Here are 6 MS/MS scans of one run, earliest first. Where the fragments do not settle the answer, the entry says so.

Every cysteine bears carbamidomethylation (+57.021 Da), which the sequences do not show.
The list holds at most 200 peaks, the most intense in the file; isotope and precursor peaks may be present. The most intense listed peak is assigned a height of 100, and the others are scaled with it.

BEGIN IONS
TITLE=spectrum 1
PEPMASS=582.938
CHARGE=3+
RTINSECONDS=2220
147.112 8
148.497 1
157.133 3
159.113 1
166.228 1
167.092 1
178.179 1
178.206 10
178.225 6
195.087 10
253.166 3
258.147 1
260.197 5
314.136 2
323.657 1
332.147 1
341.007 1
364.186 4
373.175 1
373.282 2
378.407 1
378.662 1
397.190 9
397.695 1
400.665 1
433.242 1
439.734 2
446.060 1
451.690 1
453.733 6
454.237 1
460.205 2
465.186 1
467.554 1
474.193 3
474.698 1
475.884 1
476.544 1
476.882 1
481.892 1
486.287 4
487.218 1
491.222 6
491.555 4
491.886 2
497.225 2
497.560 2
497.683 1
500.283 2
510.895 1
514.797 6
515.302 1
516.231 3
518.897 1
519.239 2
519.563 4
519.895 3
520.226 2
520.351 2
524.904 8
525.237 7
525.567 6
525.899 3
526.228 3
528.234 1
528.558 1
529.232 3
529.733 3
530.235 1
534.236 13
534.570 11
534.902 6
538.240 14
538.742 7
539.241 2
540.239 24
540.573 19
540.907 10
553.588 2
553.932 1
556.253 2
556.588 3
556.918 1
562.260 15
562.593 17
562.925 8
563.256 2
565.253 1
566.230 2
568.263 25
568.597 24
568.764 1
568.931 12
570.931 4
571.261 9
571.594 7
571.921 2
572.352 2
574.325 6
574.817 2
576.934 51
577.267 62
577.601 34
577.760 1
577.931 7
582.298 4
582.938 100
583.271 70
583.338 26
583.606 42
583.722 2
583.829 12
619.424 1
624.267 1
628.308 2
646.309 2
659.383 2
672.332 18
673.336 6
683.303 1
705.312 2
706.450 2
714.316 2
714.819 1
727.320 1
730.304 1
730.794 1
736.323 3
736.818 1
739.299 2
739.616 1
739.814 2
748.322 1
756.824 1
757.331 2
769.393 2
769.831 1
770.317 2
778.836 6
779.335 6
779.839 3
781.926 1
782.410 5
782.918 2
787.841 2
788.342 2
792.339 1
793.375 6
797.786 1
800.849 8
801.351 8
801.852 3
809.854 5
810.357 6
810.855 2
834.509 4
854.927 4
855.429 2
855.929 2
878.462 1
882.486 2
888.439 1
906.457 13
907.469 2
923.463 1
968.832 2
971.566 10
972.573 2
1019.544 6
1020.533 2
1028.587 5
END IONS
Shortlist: unknown

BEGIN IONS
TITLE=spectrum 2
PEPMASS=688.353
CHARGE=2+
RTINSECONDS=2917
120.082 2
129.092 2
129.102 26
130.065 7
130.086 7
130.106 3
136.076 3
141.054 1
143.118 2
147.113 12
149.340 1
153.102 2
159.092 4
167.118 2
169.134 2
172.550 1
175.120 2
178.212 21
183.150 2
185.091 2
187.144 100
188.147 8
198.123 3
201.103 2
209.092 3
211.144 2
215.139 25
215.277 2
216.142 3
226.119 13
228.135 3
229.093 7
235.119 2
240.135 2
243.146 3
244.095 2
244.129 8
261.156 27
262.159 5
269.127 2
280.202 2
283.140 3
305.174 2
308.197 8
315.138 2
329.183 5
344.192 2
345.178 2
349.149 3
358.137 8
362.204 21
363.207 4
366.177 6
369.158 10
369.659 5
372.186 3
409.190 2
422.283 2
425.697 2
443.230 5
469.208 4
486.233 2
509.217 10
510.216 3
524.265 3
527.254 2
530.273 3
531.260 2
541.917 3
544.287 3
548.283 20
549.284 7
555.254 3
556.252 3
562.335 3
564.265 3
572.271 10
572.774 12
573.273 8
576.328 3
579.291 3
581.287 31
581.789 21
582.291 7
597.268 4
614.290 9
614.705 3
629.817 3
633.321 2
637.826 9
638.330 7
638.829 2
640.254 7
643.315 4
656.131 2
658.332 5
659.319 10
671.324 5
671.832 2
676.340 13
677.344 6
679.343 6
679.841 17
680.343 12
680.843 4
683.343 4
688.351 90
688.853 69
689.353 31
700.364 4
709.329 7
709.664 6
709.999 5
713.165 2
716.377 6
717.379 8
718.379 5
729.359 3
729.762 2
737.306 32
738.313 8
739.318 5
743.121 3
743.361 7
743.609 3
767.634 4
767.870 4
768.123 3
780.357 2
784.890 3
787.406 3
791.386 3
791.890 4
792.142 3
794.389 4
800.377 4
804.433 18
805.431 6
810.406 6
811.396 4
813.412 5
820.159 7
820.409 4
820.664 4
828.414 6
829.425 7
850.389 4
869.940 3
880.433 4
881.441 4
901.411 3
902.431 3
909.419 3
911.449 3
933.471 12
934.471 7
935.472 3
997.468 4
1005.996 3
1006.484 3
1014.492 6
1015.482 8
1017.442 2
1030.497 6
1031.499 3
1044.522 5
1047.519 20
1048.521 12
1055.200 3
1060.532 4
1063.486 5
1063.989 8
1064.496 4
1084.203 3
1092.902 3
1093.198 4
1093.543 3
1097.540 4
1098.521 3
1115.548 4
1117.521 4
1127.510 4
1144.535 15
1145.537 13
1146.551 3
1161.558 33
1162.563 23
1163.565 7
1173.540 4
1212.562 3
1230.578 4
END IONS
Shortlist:
1. TLNNEKQWTNK: 99%
Theoretical neutral mass: 1374.6892 Da
Identified fragments: y1 (147.11) | y2 (261.16) | y3 (362.20) | y4 (548.28) | y5 (676.34) | y6 (804.43) | y7 (933.47) | y8 (1047.52) | y8 2+ (524.27) | y9 (1161.56) | y9 2+ (581.29) | y10 2+ (637.83) | b2 (215.14) | b3 (329.18) | b4 (443.23) | b5 (572.27) | b6 (700.36) | b7 (828.41) | b8 (1014.49) | b9 (1115.55) | y1-H2O (129.10) | y1-NH3 (130.09) | y2-H2O (243.15) | y2-NH3 (244.13) | y3-H2O (344.19) | y3-NH3 (345.18) | y4-H2O (530.27) | y4-NH3 (531.26) | y5-H2O (658.33) | y5-NH3 (659.32) | y6-NH3 (787.41) | y8-NH3 (1030.50) | y9-NH3 (1144.54) | y9-NH3 2+ (572.77) | b6-NH3 (683.34) | b7-H2O (810.41) | b7-NH3 (811.40) | b8-NH3 (997.47) | b9-H2O (1097.54) | b9-NH3 (1098.52) | b10-NH3 (1212.56) | a2 (187.14) | precursor-H2O 2+ (679.34) | precursor-NH3 2+ (679.84) | precursor 2+ (688.35) | internal-LN (228.14) | internal-NN (229.09) | internal-NE (244.10) | internal-NNE (358.14) | internal-NEK (372.19) | internal-NNEK (486.23) | internal-KQWT (544.29) | imm(W) (159.09) | y1-H2O M+1 (130.11) | a2 M+1 (188.15) | b2 M+1 (216.14) | y2 M+1 (262.16) | y3 M+1 (363.21) | y4 M+1 (549.28) | y9-NH3 2+ M+1 (573.27) | y9 2+ M+1 (581.79) | y9 2+ M+2 (582.29) | y10 2+ M+1 (638.33) | y10 2+ M+2 (638.83) | y5 M+1 (677.34) | precursor-NH3 2+ M+1 (680.34) | precursor-NH3 2+ M+2 (680.84) | precursor 2+ M+1 (688.85) | precursor 2+ M+2 (689.35) | y6 M+1 (805.43) | y7 M+1 (934.47) | y7 M+2 (935.47) | y8-NH3 M+1 (1031.50) | y8 M+1 (1048.52) | y9-NH3 M+1 (1145.54) | y9 M+1 (1162.56) | y9 M+2 (1163.57)

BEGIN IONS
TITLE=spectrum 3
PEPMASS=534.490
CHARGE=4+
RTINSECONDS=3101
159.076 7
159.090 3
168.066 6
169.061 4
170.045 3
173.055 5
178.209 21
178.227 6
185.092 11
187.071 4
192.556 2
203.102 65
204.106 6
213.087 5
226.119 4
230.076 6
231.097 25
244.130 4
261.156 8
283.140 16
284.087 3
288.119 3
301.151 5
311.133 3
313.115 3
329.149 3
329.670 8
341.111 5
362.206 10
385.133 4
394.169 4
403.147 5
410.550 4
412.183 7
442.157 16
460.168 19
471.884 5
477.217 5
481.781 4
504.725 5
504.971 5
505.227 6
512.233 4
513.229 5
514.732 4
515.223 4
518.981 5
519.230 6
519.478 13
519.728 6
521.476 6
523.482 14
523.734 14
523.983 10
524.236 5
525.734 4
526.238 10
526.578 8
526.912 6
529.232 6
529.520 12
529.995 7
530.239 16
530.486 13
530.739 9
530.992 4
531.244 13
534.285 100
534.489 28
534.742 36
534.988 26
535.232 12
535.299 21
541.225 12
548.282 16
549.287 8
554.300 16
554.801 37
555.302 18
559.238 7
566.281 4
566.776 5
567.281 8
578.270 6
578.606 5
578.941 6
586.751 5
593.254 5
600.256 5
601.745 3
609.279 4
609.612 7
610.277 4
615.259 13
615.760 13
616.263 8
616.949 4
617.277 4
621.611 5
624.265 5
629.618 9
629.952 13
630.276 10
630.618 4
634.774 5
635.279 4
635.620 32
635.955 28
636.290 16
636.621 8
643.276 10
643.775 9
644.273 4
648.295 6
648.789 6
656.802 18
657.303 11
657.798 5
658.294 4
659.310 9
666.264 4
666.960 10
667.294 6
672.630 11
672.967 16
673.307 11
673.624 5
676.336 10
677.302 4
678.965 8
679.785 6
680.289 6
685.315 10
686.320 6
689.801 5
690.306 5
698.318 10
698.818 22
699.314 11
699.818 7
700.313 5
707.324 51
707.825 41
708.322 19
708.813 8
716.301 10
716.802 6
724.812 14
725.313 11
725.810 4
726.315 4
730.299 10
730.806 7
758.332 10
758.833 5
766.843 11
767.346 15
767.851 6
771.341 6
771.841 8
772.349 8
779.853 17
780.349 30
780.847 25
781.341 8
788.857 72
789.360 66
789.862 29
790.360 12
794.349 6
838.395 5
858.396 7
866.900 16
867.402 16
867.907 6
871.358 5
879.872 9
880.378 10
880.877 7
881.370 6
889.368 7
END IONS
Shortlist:
1. TEGDGVYTLNNEKQWTNK, carrying a calcium ion in place of two protons (+37.947 Da) at an undetermined site: 90%
Identified fragments: y2 (261.16) | y3 (362.21) | y4 (548.28) | y5 (676.34) | y9 2+ (600.26) | y10 2+ (656.80) | y11 2+ (707.32) | y11 3+ (471.88) | y12 2+ (788.86) | y12 3+ (526.24) | y13 2+ (838.40) | y14 2+ (866.90) | y14 3+ (578.27) | y16 3+ (635.62) | b2 (231.10) | b3 (288.12) | b4 (403.15) | b5 (460.17) | b6 (559.24) | b13 2+ (730.30) | y2-NH3 (244.13) | y5-NH3 (659.31) | y5-H2O 2+ (329.67) | y7-H2O 2+ (477.22) | y10-NH3 2+ (648.30) | y11-H2O 2+ (698.32) | y11-NH3 2+ (698.82) | y12-H2O 2+ (779.85) | y12-NH3 2+ (780.35) | y14-NH3 2+ (858.40) | b2-H2O (213.09) | b4-H2O (385.13) | b5-H2O (442.16) | b6-H2O (541.23) | a2 (203.10) | a6 (531.24) | precursor-H2O 4+ (530.00) | precursor-NH3 4+ (530.24) | precursor 4+ (534.49) | internal-EG-CO (159.08) | internal-EG-H2O (169.06) | internal-GD (173.06) | internal-EG (187.07) | internal-GDG (230.08) | imm(W) (159.09) | a2 M+1 (204.11) | precursor-NH3 4+ M+1 (530.49) | precursor-NH3 4+ M+2 (530.74) | precursor-NH3 4+ M+3 (530.99) | precursor 4+ M+1 (534.74) | precursor 4+ M+2 (534.99) | y4 M+1 (549.29) | y14 3+ M+1 (578.61) | y14 3+ M+2 (578.94) | y16 3+ M+1 (635.96) | y16 3+ M+2 (636.29) | y16 3+ M+3 (636.62) | y10 2+ M+1 (657.30) | y10 2+ M+2 (657.80) | y10 2+ M+3 (658.29) | y11-NH3 2+ M+1 (699.31) | y11-NH3 2+ M+2 (699.82) | y11 2+ M+1 (707.83) | y11 2+ M+2 (708.32) | b13 2+ M+1 (730.81) | y12-NH3 2+ M+1 (780.85) | y12-NH3 2+ M+2 (781.34) | y12 2+ M+1 (789.36) | y12 2+ M+2 (789.86) | y12 2+ M+3 (790.36) | y14 2+ M+1 (867.40) | y14 2+ M+2 (867.91)

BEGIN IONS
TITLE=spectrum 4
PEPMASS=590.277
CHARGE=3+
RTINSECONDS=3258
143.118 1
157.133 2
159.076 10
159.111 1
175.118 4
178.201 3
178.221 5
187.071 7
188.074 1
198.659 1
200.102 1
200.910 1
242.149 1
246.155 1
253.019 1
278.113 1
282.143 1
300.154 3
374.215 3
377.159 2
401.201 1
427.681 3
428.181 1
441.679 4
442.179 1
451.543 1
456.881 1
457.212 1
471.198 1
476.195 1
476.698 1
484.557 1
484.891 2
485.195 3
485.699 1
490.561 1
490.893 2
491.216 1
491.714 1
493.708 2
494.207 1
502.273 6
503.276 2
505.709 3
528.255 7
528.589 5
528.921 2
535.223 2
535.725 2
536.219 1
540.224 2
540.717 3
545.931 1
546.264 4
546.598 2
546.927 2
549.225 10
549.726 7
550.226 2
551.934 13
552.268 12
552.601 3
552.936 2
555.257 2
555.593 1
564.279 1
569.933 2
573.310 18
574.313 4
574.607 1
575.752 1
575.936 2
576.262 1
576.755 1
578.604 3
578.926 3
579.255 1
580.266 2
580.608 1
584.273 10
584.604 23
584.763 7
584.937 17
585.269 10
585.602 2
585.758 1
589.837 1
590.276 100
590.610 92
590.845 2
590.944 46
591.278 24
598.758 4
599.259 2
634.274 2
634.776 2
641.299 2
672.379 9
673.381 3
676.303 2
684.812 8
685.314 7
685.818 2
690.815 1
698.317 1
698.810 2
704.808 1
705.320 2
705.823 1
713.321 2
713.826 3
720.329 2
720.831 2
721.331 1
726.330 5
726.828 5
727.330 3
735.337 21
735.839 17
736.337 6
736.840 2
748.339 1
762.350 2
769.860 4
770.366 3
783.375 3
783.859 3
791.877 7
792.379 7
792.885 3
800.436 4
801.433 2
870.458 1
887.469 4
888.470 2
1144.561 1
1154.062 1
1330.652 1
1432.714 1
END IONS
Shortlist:
1. DALTSVQESQVAQQAR, carrying a calcium ion in place of two protons (+37.947 Da) at an undetermined site: 90%
Identified fragments: y1 (175.12) | y2 (246.16) | y3 (374.22) | y4 (502.27) | y5 (573.31) | y6 (672.38) | y7 (800.44) | y8 (887.47) | y11 2+ (641.30) | y12 2+ (684.81) | y13 2+ (735.34) | y13 3+ (490.56) | y14 2+ (791.88) | y14 3+ (528.26) | y15 3+ (551.93) | b2 (187.07) | b3 (300.15) | b4 (401.20) | y12-NH3 2+ (676.30) | y13-H2O 2+ (726.33) | b3-H2O (282.14) | a2 (159.08) | precursor-H2O 3+ (584.27) | precursor-NH3 3+ (584.60) | precursor 3+ (590.28) | internal-AQ (200.10) | b2 M+1 (188.07) | y13 3+ M+1 (490.89) | y4 M+1 (503.28) | y14 3+ M+1 (528.59) | y14 3+ M+2 (528.92) | y15 3+ M+1 (552.27) | y15 3+ M+2 (552.60) | y15 3+ M+3 (552.94) | y5 M+1 (574.31) | precursor-NH3 3+ M+1 (584.94) | precursor-NH3 3+ M+2 (585.27) | precursor-NH3 3+ M+3 (585.60) | precursor 3+ M+1 (590.61) | precursor 3+ M+2 (590.94) | precursor 3+ M+3 (591.28) | y6 M+1 (673.38) | y12 2+ M+1 (685.31) | y12 2+ M+2 (685.82) | y13-H2O 2+ M+1 (726.83) | y13-H2O 2+ M+2 (727.33) | y13 2+ M+1 (735.84) | y13 2+ M+2 (736.34) | y13 2+ M+3 (736.84) | y14 2+ M+1 (792.38) | y14 2+ M+2 (792.89) | y7 M+1 (801.43) | y8 M+1 (888.47)

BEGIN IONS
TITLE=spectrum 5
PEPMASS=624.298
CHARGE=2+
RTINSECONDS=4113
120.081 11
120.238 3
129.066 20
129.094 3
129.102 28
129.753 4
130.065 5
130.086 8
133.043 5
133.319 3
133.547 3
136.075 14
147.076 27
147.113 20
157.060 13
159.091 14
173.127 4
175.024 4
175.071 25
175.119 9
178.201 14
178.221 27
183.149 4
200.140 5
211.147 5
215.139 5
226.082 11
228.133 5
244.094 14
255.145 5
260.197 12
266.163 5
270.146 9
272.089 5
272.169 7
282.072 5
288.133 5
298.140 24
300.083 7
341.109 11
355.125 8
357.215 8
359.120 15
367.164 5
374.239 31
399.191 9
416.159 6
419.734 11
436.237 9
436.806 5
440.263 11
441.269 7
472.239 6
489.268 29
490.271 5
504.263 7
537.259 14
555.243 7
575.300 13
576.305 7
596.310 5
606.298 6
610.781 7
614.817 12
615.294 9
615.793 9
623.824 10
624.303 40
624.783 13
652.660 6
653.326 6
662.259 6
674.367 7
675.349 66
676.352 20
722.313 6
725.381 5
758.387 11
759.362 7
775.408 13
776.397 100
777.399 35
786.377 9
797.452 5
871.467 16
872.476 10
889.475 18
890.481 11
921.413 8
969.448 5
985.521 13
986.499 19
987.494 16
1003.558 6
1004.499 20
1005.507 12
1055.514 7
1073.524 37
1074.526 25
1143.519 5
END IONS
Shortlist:
1. SSS[-18.0106]DLTWDNLK: 75%
2. SSSD[-18.0106]LTWDNLK: 15%
Same sequence; the site is what is uncertain.
Identified fragments, taking the likeliest candidate: y1 (147.11) | y2 (260.20) | y3 (374.24) | y4 (489.27) | y5 (675.35) | y6 (776.40) | y7 (889.48) | y8 (1004.50) | y9 (1073.52) | y9 2+ (537.26) | b2 (175.07) | b3 (244.09) | b4 (359.12) | y1-H2O (129.10) | y1-NH3 (130.09) | y3-NH3 (357.22) | y4-NH3 (472.24) | y6-H2O (758.39) | y6-NH3 (759.36) | y7-H2O (871.47) | y7-H2O 2+ (436.24) | y8-H2O (986.50) | y9-H2O (1055.51) | y10-NH3 (1143.52) | b2-H2O (157.06) | b3-H2O (226.08) | b4-H2O (341.11) | b6-H2O (555.24) | a2 (147.08) | precursor-H2O 2+ (615.29) | internal-NL-CO (200.14) | internal-LT (215.14) | internal-NL (228.13) | internal-SS[-18.0106]D (272.09) | internal-TW (288.13) | internal-S[-18.0106]DL (298.14) | internal-WDN (416.16) | imm(W) (159.09) | y4 M+1 (490.27) | precursor-H2O 2+ M+1 (615.79) | y5 M+1 (676.35) | y6 M+1 (777.40) | y7-H2O M+1 (872.48) | y7 M+1 (890.48) | y8-H2O M+1 (987.49) | y8 M+1 (1005.51) | y9 M+1 (1074.53)

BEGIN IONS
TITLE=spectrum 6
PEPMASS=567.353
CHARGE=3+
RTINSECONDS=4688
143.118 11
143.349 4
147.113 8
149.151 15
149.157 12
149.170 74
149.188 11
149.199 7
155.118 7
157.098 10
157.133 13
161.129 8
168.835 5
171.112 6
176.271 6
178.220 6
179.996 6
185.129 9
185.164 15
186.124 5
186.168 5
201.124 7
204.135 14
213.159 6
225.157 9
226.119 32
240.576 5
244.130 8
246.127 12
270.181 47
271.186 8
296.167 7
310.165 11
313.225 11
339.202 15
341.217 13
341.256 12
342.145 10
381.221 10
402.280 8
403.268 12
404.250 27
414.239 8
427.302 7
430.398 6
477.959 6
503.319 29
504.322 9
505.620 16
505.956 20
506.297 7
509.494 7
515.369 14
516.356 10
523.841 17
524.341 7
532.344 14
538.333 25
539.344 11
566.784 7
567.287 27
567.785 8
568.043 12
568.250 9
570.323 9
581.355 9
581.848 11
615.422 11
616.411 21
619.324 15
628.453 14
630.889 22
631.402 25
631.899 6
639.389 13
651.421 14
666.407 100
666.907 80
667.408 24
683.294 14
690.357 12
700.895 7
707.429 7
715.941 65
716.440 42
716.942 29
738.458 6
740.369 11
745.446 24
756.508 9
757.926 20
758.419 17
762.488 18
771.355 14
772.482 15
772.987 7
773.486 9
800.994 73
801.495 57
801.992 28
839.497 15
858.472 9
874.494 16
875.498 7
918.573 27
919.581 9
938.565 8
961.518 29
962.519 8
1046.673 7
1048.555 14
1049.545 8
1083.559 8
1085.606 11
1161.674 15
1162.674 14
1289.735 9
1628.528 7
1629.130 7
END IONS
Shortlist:
1. VGLVAVDKGVFVLNKK[+14.0157]: 55%
2. VGLVAVDKGVFVLNK[+14.0157]K: 35%
Same sequence; the site is what is uncertain.
Identified fragments, taking the likeliest candidate: y1 (161.13) | y3 (403.27) | y4 (516.36) | y5 (615.42) | y6 (762.49) | y8 (918.57) | y9 (1046.67) | y9 2+ (523.84) | y10 2+ (581.36) | y11 2+ (630.89) | y12 2+ (666.41) | y13 2+ (715.94) | y14 2+ (772.48) | y15 2+ (800.99) | b2 (157.10) | b3 (270.18) | b9 (839.50) | b10 (938.57) | y1-H2O (143.12) | y13-NH3 2+ (707.43) | internal-GLVA (341.22) | internal-AVDK (414.24) | b3 M+1 (271.19) | y9 2+ M+1 (524.34) | y12 2+ M+1 (666.91) | y12 2+ M+2 (667.41) | y13 2+ M+1 (716.44) | y13 2+ M+2 (716.94) | y14 2+ M+1 (772.99) | y14 2+ M+2 (773.49) | y15 2+ M+1 (801.50) | y15 2+ M+2 (801.99) | y8 M+1 (919.58)

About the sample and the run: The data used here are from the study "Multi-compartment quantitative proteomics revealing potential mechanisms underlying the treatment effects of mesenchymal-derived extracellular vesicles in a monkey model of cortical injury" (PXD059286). Derived from Macaca mulatta. High Select depletion of abundant plasma proteins, detergent-cocktail extraction, precipitation and on-pellet trypsin digestion (SEPOD); nano-LC on 65 cm CSH C18 column, 180 min gradient, Orbitrap Fusion Lumos DDA, 240k MS1, HCD MS2 in Orbitrap. The sample: material: depleted plasma; health: cortical injury of primary motor cortex; time: 14 days after injury (before second infusion). Digestion enzyme: trypsin. The peptide ions were fragmented by HCD; the mass spectrometer was Orbitrap Fusion Lumos.